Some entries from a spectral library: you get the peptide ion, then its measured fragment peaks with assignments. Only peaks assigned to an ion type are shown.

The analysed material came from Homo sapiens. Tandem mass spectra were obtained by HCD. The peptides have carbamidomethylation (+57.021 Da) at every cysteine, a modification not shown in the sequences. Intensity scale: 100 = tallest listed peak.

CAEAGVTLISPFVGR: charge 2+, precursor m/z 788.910
<peaks>
183.1131 [16.2%] (internal VT-H2O)
197.1280 [6.2%] (internal TL-H2O)
201.1230 [12.1%] (internal VT)
204.0798 [15.2%] (a(2))
215.1392 [5.3%] (internal TL)
232.0758 [22.7%] (b(2))
232.1403 [4.4%] (y(2))
240.0971 [4.9%] (internal EAG-H2O)
258.1081 [4.6%] (internal EAG)
361.1159 [36.2%] (b(3))
575.3295 [21.3%] (y(5))
662.3650 [41.1%] (y(6))
775.4479 [39.3%] (y(7))
784.3679 [4.7%] (b(8)-H2O)
888.5403 [20.6%] (y(8))
915.4673 [6.0%] (b(9))
989.5797 [100.0%] (y(9))
1088.6415 [12.2%] (y(10))
1145.6675 [55.7%] (y(11))
1216.7095 [34.0%] (y(12))
1345.7506 [17.7%] (y(13))
</peaks>
Assignment confidence: high, 99%

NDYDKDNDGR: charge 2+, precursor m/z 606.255
<peaks>
136.0769 [36.8%] (imm Y)
158.0935 [2.5%] (y(1)-NH3)
175.1209 [14.2%] (y(1))
202.0845 [19.0%] (a(2))
212.0681 [3.4%] (b(2)-H2O)
213.0519 [2.7%] (b(2)-NH3)
230.0795 [44.0%] (b(2))
232.1425 [100.0%] (y(2))
251.1038 [9.2%] (internal DY-CO)
279.0994 [3.5%] (internal DY)
347.1711 [3.2%] (y(3))
352.6735 [16.9%] (y(6)^2)
376.1161 [3.4%] (b(3)-NH3)
393.1435 [20.0%] (b(3))
410.1825 [13.2%] (y(7)^2)
461.2142 [33.8%] (y(4))
483.2047 [3.9%] (y(8)-NH3^2)
491.7184 [53.2%] (y(8)^2)
508.1686 [8.5%] (b(4))
540.2244 [4.2%] (y(9)-H2O^2)
549.2336 [24.9%] (y(9)^2)
576.2424 [65.9%] (y(5))
597.2496 [4.8%] (precursor-H2O^2)
597.7407 [63.6%] (precursor-NH3^2)
704.3375 [44.5%] (y(6))
734.2656 [3.1%] (b(6)-NH3)
802.3346 [4.0%] (y(7)-NH3)
819.3657 [62.9%] (y(7))
980.3740 [15.7%] (b(8))
982.4301 [30.5%] (y(8))
</peaks>
Assignment confidence: high, 99%

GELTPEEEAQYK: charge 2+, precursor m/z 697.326
<peaks>
102.0554 [9.8%] (imm E)
136.0761 [17.3%] (imm Y)
147.1121 [2.9%] (y(1))
159.0766 [13.1%] (a(2))
187.0715 [36.0%] (b(2))
187.1448 [12.0%] (internal LT-CO)
197.1290 [3.0%] (internal LT-H2O)
215.1395 [30.2%] (internal LT)
243.1338 [4.3%] (internal EL)
272.1601 [10.6%] (a(3))
300.1544 [25.4%] (b(3))
310.1737 [7.8%] (y(2))
383.1924 [11.7%] (b(4)-H2O)
401.2035 [27.7%] (b(4))
438.2344 [3.8%] (y(3))
485.1862 [3.9%] (internal PEEE)
509.2698 [3.8%] (y(4))
767.3570 [6.2%] (y(6))
896.4009 [11.6%] (y(7))
993.4518 [100.0%] (y(8))
1094.4983 [13.1%] (y(9))
</peaks>
Assignment confidence: high, 99%

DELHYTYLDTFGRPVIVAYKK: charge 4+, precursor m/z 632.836
<peaks>
120.0807 [19.7%] (imm F)
129.1023 [100.0%] (y(1)-H2O)
130.0864 [14.6%] (y(1)-NH3)
136.0758 [90.4%] (imm Y)
147.1128 [19.9%] (y(1))
217.0821 [15.2%] (a(2))
229.1183 [9.6%] (internal LD)
245.0770 [9.4%] (b(2))
251.1505 [9.5%] (internal LH)
257.1974 [8.5%] (y(2)-H2O)
275.2079 [32.9%] (y(2))
292.1657 [25.6%] (internal YK)
301.1295 [7.9%] (internal HY)
371.1647 [4.8%] (b(6)-H2O^2)
438.2701 [12.1%] (y(3))
467.2245 [7.5%] (a(4))
495.2199 [33.3%] (b(4))
509.3083 [19.4%] (y(4))
565.8553 [24.7%] (y(10)^2)
608.3763 [13.1%] (y(5))
630.2889 [9.1%] (a(5))
639.3900 [36.8%] (y(11)^2)
658.2832 [26.8%] (b(5))
689.9139 [41.8%] (y(12)^2)
738.4230 [12.1%] (y(13)-H2O^2)
741.3209 [34.0%] (b(6)-H2O)
747.4285 [59.4%] (y(13)^2)
759.3311 [50.4%] (b(6))
803.9692 [10.7%] (y(14)^2)
804.4730 [11.7%] (y(14)^2 M+1)
894.3993 [12.4%] (a(7))
904.3794 [35.4%] (b(7)-H2O)
917.5765 [6.5%] (y(8))
922.3947 [36.8%] (b(7))
960.9754 [4.8%] (b(16)^2)
1035.4730 [8.4%] (b(8))
1150.5018 [9.4%] (b(9))
</peaks>
Assignment confidence: high, 99%

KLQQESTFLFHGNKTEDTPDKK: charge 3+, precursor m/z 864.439
<peaks>
110.0711 [22.1%] (imm H)
120.0808 [15.1%] (imm F)
129.1018 [100.0%] (y(1)-H2O)
130.0861 [6.6%] (y(1)-NH3)
147.1123 [18.6%] (y(1))
213.0863 [6.3%] (internal PD)
242.1486 [11.3%] (internal LQ)
242.1845 [12.3%] (b(2))
244.1287 [6.4%] (internal DK)
257.1960 [16.8%] (y(2)-H2O)
275.2065 [66.7%] (y(2))
341.1810 [34.6%] (internal PDK)
352.2332 [19.1%] (b(3)-H2O)
353.2190 [5.6%] (b(3)-NH3)
370.2438 [5.8%] (b(3))
442.2285 [13.4%] (internal TPDK)
469.2787 [5.6%] (y(4)-H2O)
481.2769 [6.9%] (b(4)-NH3)
487.2865 [27.7%] (y(4))
570.3218 [17.5%] (y(5)-H2O)
588.3341 [66.5%] (y(5))
680.3545 [6.1%] (b(11)^2)
685.3373 [18.5%] (y(12)^2)
703.3581 [6.1%] (y(6))
708.8698 [5.6%] (b(12)^2)
758.8664 [6.6%] (y(13)^2)
815.4124 [14.2%] (b(7))
858.7650 [33.4%] (precursor-NH3^3)
933.4473 [16.0%] (y(8))
945.4661 [12.4%] (b(8)-NH3)
962.4921 [15.1%] (b(8))
974.4728 [5.8%] (y(17)-NH3^2)
982.9820 [5.6%] (y(17)^2)
993.9794 [10.6%] (b(17)-NH3^2)
1002.4887 [17.4%] (b(17)^2)
1038.4929 [11.8%] (y(18)-H2O^2)
1044.5050 [12.5%] (y(9)-NH3)
1047.5159 [15.8%] (y(18)^2)
1053.0175 [16.0%] (b(18)^2)
1053.5190 [23.4%] (b(18)^2 M+1)
1075.5770 [23.1%] (b(9))
1102.5210 [6.1%] (y(19)-H2O^2)
1103.0282 [15.5%] (y(19)-NH3^2)
1158.5518 [12.6%] (y(10)-NH3)
1167.0458 [23.3%] (y(20)-NH3^2)
1175.5823 [7.0%] (y(10))
1205.6005 [5.6%] (b(10)-NH3)
1222.6455 [20.1%] (b(10))
1232.6134 [28.3%] (y(11))
1359.6920 [6.1%] (b(11))
1369.6727 [6.8%] (y(12))
</peaks>
Assignment confidence: high, 99%